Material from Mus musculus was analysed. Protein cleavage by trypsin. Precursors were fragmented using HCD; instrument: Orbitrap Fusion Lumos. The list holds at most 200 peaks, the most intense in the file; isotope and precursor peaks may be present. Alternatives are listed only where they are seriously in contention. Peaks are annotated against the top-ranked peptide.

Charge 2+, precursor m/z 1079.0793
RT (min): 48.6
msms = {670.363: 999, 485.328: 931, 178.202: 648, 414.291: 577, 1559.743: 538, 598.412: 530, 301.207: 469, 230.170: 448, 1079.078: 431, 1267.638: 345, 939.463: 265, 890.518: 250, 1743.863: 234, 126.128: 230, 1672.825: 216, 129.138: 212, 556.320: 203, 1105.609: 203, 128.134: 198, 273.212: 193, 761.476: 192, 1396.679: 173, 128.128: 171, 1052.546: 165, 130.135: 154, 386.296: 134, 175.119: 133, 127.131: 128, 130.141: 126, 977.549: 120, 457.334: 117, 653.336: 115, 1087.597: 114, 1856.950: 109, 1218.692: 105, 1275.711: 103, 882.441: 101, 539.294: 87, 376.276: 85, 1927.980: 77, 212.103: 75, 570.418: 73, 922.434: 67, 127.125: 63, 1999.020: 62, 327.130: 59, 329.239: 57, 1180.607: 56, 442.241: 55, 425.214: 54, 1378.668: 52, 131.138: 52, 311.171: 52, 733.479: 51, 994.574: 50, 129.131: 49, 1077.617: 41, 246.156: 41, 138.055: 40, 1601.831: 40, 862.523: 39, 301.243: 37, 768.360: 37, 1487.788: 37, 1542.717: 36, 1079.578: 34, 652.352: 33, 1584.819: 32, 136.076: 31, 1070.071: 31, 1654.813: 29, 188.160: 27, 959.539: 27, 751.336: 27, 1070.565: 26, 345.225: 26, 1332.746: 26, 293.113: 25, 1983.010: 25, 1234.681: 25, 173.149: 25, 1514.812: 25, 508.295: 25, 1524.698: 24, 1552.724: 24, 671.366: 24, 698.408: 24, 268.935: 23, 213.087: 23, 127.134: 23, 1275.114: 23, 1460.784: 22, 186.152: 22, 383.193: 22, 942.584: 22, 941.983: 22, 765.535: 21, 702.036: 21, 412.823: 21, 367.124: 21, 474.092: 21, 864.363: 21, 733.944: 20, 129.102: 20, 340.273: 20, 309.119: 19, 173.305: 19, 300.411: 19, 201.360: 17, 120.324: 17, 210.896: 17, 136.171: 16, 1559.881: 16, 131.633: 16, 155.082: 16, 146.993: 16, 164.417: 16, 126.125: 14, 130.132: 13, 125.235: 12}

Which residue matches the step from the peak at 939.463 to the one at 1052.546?
A gap of 113.083 fits leucine or isoleucine (L/I), residue mass 113.084.

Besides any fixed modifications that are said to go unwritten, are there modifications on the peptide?
Yes, it is modified: a TMT 6/10/11-plex tag on the N-terminus.

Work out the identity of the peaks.
y_1: 175.119
y_2: 246.156
y_3: 345.225
y_5: 556.320
y_6: 670.363
y_8: 882.441
y_9: 939.463
y_10: 1052.546
y_11: 1180.607
y_12: 1267.638
y_13: 1396.679
y_14: 1559.743
y_15: 1672.825
y_16: 1743.863
y_17: 1856.950
b_1: 301.207
b_2: 414.291
b_3: 485.328
b_4: 598.412
b_5: 761.476
b_6: 890.518
b_7: 977.549
b_8: 1105.609
b_9: 1218.692
b_10: 1275.711
b_12: 1487.788
b_13: 1601.831
y_4-NH3: 442.241
y_5-NH3: 539.294
y_6-NH3: 653.336
y_7-NH3: 768.360
y_9-NH3: 922.434
y_13-H2O: 1378.668
y_14-NH3: 1542.717
y_15-H2O: 1654.813
b_7-H2O: 959.539
b_8-H2O: 1087.597
b_13-NH3: 1584.819
a_1: 273.212
a_2: 386.296
a_3: 457.334
a_4: 570.418
a_5: 733.479
a_6: 862.523
a_8: 1077.617
prec-H2O++: 1070.071
prec++: 1079.078
int(GP): 155.082
int(NP): 212.103
int(PD): 213.087
int(YE): 293.113
int(PNV): 311.171
int(PDN): 327.130
int(LGPD): 383.193
int(NPNV): 425.214
imm. Y: 136.076
tag ion: 230.170
reporter ion: 126.125
reporter ion: 126.128
reporter ion: 127.125
reporter ion: 127.131
reporter ion: 127.134
reporter ion: 128.128
reporter ion: 128.134
reporter ion: 129.131
reporter ion: 129.138
reporter ion: 130.132
reporter ion: 130.135
reporter ion: 130.141
reporter ion: 131.138
y_6 isotope: 671.366
prec-H2O++ isotope: 1070.565
prec++ isotope: 1079.578

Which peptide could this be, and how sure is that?
1) [TMT6plex]-ALAIYESQLGPDNPNVAR | almost certain, 99%

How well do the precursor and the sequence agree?
The error is +0.5 ppm, given a calculated m/z of 1079.0787.

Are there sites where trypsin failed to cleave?
It has none.

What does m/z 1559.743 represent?
m/z 1559.743 is labelled y_14, which refers to the last 14 residues (YESQLGPDNPNVAR), charge 1+.